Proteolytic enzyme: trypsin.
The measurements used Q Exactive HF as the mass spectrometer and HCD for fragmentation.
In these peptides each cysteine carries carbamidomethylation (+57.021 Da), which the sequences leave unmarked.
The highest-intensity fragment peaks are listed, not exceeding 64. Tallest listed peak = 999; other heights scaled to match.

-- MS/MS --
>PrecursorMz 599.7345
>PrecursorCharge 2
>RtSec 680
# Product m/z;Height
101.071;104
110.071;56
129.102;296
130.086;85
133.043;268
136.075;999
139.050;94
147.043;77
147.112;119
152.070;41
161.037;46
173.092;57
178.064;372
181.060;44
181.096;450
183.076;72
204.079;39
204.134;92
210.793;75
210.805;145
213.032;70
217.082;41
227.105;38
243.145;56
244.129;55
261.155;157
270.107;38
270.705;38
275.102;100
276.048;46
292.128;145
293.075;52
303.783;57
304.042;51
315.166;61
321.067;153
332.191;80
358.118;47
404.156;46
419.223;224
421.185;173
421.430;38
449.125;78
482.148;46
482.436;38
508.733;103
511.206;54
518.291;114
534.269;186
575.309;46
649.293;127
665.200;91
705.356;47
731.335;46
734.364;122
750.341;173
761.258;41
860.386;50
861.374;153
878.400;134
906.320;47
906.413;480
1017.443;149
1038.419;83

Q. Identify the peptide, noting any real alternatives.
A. CCQTDLCNK (confidence 99%)

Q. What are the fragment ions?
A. {"129.102": "y1-H2O", "133.043": "a1", "534.269": "y4", "750.341": "y6", "421.185": "y3", "261.155": "y2", "861.374": "y7-NH3", "321.067": "b2", "878.400": "y7", "649.293": "y5", "147.112": "y1", "101.071": "imm(Q)", "665.200": "b5", "130.086": "y1-NH3", "449.125": "b3", "243.145": "y2-H2O", "244.129": "y2-NH3", "511.206": "y8-NH3^2", "293.075": "a2", "860.386": "y7-H2O", "404.156": "y3-NH3", "761.258": "b6-NH3"}

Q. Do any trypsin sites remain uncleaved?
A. None were missed.

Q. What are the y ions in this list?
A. y1, y2, y3, y4, y5, y6 and y7.

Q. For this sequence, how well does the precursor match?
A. Referenced to the computed m/z of 599.7361, the error is -2.7 ppm.

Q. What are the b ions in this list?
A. b2, b3 and b5.